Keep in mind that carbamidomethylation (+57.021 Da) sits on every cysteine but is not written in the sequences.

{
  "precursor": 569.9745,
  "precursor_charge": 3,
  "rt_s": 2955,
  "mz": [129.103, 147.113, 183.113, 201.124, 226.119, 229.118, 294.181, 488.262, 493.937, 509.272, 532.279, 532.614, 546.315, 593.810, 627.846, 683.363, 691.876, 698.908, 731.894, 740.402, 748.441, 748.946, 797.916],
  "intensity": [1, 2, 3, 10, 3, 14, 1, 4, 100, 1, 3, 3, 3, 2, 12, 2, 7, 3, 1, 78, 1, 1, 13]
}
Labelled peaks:
147.113,y1+ +K
294.181,y2+ +F
183.113,y3++ +A
509.272,y5+ +SG
546.315,y10++
627.846,y11++ +Y
691.876,y12++ +Q
740.402,y13++ +P
493.937,y13+++
797.916,y14++ +D
532.279,y14+++
229.118,b2+ +ID
129.103,y1-H2O+
683.363,y12-NH3++
731.894,y13-NH3++
201.124,a2+
226.119,PQ internal
532.614,y14+++ isotope
Best candidate: IDPQYAERLLSGAFK
Chance of being right: 99%
PTMs: none
Monoisotopic mass: 1706.8992 Da
Precursor error: +1.5 ppm
Matched intensity: 96%
Bond coverage: 9 of 14

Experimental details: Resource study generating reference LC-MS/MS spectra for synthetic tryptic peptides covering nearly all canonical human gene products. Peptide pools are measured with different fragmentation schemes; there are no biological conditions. The sample: run type: standard. How were the ions fragmented? By HCD. Material: synthetic peptides.